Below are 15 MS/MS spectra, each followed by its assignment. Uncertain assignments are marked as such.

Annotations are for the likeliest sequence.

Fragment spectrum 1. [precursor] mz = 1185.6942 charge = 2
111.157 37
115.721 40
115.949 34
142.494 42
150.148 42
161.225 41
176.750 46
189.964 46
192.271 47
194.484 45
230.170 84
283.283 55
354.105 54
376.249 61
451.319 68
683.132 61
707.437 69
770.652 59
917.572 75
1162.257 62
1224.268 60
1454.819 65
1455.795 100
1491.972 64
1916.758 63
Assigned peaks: nothing assigned
Best candidate: unidentified
Precursor neutral mass: 2369.374 Da

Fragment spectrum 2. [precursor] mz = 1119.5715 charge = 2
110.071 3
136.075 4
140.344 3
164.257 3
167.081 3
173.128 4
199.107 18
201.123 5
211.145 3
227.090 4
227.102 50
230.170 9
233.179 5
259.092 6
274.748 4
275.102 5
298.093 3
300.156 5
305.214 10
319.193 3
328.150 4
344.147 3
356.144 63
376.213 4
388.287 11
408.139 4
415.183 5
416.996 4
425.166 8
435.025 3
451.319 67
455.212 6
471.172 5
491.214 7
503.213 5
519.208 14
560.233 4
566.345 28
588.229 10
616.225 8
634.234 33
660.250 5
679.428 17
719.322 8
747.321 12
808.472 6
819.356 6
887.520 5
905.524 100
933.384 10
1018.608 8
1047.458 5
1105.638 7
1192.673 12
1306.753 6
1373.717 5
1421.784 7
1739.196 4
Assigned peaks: nothing assigned
Best candidate: unidentified
Precursor neutral mass: 2237.128 Da

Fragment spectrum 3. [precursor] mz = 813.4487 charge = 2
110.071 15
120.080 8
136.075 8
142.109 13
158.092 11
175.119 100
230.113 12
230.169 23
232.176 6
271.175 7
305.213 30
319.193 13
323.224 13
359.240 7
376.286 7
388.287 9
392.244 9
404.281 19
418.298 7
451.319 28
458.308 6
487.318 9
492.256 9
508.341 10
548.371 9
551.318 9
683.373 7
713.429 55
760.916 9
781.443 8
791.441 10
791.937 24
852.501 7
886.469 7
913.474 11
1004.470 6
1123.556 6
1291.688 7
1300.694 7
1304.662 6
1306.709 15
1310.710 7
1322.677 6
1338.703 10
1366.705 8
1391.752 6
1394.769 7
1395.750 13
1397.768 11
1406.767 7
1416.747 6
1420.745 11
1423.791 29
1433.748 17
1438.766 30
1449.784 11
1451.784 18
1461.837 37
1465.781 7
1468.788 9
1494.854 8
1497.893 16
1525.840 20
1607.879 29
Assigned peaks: nothing assigned
Best candidate: unassigned
Precursor neutral mass: 1624.883 Da

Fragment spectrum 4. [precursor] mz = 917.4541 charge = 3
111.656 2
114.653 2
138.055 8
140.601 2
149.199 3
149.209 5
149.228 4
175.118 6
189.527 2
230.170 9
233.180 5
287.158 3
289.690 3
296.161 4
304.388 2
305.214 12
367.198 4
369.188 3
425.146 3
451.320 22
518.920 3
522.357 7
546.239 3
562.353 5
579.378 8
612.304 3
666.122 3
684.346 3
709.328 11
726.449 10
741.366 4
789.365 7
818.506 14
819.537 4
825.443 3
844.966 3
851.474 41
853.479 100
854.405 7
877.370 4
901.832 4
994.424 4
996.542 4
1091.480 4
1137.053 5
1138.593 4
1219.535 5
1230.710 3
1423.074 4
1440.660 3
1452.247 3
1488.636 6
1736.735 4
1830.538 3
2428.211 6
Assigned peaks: nothing assigned
Best candidate: no confident match
Precursor neutral mass: 2749.340 Da

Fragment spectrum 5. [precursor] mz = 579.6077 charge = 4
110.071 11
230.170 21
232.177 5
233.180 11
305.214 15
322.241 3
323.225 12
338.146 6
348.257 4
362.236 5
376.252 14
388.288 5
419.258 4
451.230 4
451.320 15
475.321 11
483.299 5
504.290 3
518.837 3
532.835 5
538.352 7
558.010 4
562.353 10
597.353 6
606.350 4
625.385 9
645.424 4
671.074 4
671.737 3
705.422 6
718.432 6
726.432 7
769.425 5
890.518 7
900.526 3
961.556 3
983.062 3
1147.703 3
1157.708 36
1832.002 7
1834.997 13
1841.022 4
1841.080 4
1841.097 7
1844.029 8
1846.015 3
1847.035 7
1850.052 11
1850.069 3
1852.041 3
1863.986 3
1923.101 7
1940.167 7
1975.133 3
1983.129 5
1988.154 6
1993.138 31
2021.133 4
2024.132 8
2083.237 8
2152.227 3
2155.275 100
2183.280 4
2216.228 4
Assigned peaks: nothing assigned
Best candidate: not identified
Precursor neutral mass: 2314.402 Da

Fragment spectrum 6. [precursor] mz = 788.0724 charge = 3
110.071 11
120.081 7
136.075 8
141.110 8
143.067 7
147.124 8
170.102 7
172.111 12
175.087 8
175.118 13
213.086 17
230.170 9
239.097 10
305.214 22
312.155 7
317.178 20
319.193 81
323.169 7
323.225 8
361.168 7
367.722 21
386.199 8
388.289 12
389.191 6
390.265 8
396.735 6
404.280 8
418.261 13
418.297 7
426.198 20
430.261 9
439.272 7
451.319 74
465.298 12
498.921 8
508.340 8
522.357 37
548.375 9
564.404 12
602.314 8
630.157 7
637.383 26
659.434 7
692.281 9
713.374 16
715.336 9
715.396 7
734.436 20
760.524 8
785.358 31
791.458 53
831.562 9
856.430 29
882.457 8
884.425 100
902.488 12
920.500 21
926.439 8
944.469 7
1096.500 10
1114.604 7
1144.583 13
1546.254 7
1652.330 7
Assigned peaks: nothing assigned
Best candidate: unassigned
Precursor neutral mass: 2361.195 Da

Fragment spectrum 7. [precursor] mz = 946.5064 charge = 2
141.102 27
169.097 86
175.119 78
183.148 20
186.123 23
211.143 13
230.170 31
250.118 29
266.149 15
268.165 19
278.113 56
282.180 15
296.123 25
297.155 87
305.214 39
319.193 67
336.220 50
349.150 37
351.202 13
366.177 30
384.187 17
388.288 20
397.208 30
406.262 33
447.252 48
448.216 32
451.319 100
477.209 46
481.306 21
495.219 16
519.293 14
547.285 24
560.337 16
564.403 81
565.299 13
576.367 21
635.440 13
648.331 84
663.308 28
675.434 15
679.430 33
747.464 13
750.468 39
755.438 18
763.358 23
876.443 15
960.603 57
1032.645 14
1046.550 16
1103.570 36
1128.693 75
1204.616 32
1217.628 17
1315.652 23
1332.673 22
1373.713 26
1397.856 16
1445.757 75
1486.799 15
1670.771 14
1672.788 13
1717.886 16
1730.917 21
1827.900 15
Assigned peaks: nothing assigned
Best candidate: none found
Precursor neutral mass: 1890.998 Da

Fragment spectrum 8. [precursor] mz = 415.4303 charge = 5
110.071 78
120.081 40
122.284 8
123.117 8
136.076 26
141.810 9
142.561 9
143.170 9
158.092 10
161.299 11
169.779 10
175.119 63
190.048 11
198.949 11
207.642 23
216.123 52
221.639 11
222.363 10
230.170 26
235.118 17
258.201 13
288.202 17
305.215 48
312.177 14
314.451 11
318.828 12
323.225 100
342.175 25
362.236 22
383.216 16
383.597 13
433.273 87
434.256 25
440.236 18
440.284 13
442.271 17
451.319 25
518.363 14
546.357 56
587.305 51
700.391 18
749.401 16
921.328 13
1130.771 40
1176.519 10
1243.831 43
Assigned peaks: nothing assigned
Best candidate: unknown
Precursor neutral mass: 2072.115 Da

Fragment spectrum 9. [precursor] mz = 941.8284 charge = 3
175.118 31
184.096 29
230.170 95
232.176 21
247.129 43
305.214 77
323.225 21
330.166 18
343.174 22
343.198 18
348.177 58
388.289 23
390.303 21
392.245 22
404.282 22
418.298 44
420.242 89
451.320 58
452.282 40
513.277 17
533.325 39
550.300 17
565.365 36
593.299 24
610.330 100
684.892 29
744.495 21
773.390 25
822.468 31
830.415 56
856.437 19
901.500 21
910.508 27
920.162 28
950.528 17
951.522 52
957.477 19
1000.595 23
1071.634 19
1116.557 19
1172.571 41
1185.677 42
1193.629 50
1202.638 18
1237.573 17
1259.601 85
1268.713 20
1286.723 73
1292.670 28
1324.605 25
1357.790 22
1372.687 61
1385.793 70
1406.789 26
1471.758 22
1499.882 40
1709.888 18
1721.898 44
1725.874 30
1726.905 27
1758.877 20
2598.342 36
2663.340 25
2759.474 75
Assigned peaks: nothing assigned
Best candidate: no confident match
Precursor neutral mass: 2822.463 Da

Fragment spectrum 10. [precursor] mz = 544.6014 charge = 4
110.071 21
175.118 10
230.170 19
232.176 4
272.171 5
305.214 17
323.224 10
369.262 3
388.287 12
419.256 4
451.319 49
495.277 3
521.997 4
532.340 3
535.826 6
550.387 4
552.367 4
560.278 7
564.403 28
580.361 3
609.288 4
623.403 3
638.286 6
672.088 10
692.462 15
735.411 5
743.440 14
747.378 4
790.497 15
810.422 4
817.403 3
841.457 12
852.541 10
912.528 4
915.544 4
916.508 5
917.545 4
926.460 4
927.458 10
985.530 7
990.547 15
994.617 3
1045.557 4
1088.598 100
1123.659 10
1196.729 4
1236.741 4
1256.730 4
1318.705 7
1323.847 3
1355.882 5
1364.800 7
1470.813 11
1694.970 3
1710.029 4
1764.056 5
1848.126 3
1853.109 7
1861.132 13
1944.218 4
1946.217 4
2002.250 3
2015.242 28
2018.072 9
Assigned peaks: whole tag = 305.21 | b1++ = 369.26 | y1 = 451.32 | y2 = 564.40 | y4 = 790.50 | b2 = 852.54 | y6 = 1323.85
Best candidate: [TMTpro]-K[TMTpro]DTK[TMTpro]PELK[TMTpro]
ID confidence: 0.85
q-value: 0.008 | Precursor neutral mass: 2174.376 Da

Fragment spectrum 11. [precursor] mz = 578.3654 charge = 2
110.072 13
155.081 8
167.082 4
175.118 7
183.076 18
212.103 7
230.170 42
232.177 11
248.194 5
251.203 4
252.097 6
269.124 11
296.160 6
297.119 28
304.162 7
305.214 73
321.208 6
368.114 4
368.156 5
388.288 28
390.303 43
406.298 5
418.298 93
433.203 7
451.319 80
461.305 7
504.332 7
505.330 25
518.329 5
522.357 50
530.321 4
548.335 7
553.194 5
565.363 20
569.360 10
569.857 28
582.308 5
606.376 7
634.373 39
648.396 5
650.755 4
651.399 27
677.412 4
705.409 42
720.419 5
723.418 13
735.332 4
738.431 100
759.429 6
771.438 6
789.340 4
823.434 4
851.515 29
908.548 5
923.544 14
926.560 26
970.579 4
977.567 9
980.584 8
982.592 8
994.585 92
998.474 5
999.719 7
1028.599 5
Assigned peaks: nothing assigned
Best candidate: unidentified
Precursor neutral mass: 1154.716 Da

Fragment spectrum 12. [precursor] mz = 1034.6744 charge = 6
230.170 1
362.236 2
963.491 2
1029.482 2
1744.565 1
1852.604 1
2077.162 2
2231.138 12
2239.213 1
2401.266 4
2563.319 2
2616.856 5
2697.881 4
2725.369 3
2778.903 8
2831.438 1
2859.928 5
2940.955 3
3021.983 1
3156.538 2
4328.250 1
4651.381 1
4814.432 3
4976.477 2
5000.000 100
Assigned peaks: nothing assigned
Best candidate: unknown
Precursor neutral mass: 6202.003 Da

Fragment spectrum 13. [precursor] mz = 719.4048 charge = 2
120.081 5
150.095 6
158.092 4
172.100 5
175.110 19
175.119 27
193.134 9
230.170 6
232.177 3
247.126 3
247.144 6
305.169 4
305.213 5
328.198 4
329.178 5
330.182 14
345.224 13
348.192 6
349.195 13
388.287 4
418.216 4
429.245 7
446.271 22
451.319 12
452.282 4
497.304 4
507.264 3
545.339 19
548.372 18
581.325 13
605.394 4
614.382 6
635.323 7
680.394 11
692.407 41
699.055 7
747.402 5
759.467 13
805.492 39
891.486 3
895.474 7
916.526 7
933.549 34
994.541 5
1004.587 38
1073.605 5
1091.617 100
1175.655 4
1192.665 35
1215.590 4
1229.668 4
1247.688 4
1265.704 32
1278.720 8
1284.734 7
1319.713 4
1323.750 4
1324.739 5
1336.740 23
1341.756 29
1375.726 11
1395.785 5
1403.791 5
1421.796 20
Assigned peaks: nothing assigned
Best candidate: none found
Precursor neutral mass: 1436.795 Da

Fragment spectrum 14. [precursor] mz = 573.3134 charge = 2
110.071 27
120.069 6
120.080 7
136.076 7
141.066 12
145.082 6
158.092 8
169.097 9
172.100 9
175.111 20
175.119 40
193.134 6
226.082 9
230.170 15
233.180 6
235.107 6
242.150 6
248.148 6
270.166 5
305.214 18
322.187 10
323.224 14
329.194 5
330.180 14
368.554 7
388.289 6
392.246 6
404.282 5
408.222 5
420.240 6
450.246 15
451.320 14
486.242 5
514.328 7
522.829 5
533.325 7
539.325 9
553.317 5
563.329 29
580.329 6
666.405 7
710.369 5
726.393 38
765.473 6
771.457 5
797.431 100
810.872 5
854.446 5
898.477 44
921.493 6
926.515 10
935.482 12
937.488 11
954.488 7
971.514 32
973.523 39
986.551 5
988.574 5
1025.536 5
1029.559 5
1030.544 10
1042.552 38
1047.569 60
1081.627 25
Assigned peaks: nothing assigned
Best candidate: not identified
Precursor neutral mass: 1144.612 Da

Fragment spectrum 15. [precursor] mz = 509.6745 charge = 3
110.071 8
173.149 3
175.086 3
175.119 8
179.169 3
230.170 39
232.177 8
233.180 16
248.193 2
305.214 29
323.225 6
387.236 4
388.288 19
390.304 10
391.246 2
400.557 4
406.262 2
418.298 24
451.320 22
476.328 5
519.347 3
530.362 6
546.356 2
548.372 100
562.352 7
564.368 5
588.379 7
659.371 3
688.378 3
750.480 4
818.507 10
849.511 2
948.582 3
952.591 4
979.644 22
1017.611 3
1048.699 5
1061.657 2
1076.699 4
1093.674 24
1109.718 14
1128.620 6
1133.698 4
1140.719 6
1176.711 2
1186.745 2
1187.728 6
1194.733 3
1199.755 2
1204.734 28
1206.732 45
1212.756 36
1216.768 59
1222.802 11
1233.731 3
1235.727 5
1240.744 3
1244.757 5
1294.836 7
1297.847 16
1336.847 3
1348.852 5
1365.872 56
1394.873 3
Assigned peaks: nothing assigned
Best candidate: none found
Precursor neutral mass: 1526.002 Da

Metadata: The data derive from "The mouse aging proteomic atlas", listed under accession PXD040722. Source species: Mus musculus. Peptides were produced with trypsin as the protease. Instrument used: Orbitrap Fusion Lumos.